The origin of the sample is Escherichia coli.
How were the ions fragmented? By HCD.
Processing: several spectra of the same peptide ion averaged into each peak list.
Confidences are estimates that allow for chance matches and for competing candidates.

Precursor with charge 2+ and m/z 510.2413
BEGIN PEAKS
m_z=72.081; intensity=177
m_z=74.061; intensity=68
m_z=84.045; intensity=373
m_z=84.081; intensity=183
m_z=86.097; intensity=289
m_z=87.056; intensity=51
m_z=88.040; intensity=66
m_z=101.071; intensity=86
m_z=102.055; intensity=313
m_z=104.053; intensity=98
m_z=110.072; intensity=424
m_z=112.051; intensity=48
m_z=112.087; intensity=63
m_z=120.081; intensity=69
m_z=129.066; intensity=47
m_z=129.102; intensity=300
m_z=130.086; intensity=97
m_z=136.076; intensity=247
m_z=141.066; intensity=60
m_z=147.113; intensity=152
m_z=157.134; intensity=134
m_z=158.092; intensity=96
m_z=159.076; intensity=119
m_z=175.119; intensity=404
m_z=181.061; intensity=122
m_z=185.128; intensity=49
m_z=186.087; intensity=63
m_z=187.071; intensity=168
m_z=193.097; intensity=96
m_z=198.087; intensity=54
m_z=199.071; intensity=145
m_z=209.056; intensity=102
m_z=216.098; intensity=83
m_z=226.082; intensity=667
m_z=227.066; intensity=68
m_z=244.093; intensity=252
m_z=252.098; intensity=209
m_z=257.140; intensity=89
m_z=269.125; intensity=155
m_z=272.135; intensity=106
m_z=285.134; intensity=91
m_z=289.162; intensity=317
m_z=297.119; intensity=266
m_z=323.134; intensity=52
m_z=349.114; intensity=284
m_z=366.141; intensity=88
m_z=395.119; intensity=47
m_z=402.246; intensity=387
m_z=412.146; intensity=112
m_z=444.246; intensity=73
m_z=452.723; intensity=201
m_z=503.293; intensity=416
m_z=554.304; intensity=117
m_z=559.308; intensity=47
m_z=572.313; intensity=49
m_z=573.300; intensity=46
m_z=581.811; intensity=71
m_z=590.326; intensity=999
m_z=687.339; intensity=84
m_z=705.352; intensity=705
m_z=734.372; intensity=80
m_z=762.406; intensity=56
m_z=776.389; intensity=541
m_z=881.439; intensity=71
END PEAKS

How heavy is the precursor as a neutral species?
M = (m/z − 1.00728) × 2 = 1018.468 Da.

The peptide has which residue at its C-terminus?
That is arginine (R).

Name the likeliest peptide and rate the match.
{"ENADSTLNR": 0.99}

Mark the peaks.
74.061 = imm(T) | 84.045 = imm(E-H2O) | 86.097 = imm(L/I) | 87.056 = imm(N) | 88.040 = imm(D) | 102.055 = a1+ | 112.087 = imm(R-NH3) | 158.092 = y1-NH3+ | 159.076 = int. AD-CO | 175.119 = y1+ | 186.087 = int. NA | 187.071 = int. AD | 216.098 = a2+ | 226.082 = b2-H2O+ | 227.066 = b2-NH3+ | 244.093 = b2+ | 272.135 = y2-NH3+ | 289.162 = y2+ | 297.119 = b3-H2O+ | 402.246 = y3+ | 412.146 = b4-H2O+ | 503.293 = y4+ | 572.313 = y5-H2O+ | 573.300 = y5-NH3+ | 590.326 = y5+ | 687.339 = y6-H2O+ | 705.352 = y6+ | 776.389 = y7+

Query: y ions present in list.
y1, y2, y3, y4, y5, y6 and y7.

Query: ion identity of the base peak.
The ion at m/z 590.326 is y5+, corresponding to the last 5 residues (STLNR), charge 1+.

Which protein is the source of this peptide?
Cell division protein FtsN (ftsN, P29131), residues 295 to 303.